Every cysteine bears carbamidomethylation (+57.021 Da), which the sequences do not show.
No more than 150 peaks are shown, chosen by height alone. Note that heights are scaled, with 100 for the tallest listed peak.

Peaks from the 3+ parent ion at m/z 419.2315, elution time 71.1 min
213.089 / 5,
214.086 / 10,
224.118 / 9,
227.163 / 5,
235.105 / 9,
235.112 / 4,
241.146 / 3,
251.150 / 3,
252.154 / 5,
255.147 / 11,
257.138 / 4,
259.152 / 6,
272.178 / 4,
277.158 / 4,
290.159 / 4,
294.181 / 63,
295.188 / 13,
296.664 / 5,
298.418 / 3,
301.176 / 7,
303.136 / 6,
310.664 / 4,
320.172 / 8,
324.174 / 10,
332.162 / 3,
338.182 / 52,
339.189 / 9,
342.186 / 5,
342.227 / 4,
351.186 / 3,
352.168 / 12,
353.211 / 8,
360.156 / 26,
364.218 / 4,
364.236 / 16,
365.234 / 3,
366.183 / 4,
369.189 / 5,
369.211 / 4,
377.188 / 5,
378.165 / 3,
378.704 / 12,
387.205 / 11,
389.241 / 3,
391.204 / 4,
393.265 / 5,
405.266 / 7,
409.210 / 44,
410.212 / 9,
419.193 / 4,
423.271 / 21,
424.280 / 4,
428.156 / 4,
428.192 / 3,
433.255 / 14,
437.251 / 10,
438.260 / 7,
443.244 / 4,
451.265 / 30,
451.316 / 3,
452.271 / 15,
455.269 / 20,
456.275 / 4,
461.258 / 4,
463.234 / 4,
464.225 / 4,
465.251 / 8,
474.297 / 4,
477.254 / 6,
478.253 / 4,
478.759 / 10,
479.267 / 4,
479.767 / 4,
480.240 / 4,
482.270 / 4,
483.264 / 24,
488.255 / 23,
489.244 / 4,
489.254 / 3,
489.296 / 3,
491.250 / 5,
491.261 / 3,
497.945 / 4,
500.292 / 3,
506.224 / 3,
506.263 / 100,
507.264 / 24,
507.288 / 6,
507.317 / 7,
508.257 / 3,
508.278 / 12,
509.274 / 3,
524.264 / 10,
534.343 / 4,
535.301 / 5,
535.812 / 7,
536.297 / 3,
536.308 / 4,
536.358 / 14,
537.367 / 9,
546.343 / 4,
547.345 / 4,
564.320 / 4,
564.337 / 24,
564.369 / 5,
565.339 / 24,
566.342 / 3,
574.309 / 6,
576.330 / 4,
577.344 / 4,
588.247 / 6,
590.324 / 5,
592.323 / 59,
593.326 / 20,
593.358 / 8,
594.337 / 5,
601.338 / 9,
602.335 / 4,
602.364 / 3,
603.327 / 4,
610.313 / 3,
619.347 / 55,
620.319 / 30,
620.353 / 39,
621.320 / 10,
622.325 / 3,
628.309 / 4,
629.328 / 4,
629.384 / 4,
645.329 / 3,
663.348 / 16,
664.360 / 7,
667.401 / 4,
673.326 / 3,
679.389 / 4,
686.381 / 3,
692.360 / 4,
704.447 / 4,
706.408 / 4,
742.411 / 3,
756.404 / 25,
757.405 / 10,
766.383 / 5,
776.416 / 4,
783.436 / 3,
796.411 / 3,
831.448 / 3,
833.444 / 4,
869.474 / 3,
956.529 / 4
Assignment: WISLHIPDFK
Chance of being right: 99%
Modifications: none
Monoisotopic mass: 1254.6761 Da
Share of listed intensity explained: 45%
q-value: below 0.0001
Ions assigned:
a2	272.178
y2-NH3	277.158
y2	294.181
y2 isotope	295.188
y5-H2O^2+	301.176
SLH-H2O internal	320.172
SLH internal	338.182
PDF internal	360.156
LHI internal	364.236
b3-H2O	369.189
y6^2+	378.704
b3	387.205
y3-H2O	391.204
y3	409.210
y3 isotope	410.212
ISLH internal	451.265
ISLH internal isotope	452.271
HIPD internal	463.234
y8^2+	478.759
b4-H2O	482.270
y4-H2O	488.255
y4-NH3	489.244
y4-H2O isotope	489.254
b4	500.292
y4	506.263
y4 isotope	507.264
y9^2+	535.301
y5-H2O	601.338
y5	619.347
y5 isotope	620.353
y6	756.404
y6 isotope	757.405
y7	869.474
y8	956.529

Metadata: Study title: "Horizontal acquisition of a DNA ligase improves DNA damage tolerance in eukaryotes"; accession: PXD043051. The biological material was derived from Adineta vaga. Experimental condition: material: whole animal soluble protein extract. Digestion: trypsin. Acquisition was done on timsTOF Pro.